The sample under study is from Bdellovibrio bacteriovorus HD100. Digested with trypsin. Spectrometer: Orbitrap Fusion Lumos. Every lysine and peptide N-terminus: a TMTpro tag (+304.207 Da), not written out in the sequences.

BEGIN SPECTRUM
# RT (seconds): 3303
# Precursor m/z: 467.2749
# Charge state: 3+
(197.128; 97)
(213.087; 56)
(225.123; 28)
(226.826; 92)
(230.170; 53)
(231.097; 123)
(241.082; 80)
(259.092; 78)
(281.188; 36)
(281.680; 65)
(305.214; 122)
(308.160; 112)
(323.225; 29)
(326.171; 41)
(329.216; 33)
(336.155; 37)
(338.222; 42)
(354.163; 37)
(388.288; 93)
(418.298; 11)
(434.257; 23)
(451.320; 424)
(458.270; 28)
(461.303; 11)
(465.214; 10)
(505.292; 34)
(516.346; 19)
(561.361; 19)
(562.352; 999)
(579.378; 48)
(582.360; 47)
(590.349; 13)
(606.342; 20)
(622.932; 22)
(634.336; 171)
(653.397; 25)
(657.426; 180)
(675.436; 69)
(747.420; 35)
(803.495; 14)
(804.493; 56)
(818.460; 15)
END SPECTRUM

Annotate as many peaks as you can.
305.214 intact tag | 434.257 b1 | 451.320 y1 | 505.292 b2 | 582.360 y2 | 606.342 a3 | 634.336 b3 | 653.397 y3 | 747.420 b4 | 818.460 b5

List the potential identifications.
EAEIAMK
How sure: near certain, 98%

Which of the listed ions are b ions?
b1, b2, b3, b4 and b5.

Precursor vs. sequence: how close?
Calculated m/z: 467.2752; error: -0.7 ppm.

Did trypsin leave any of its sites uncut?
No site was missed.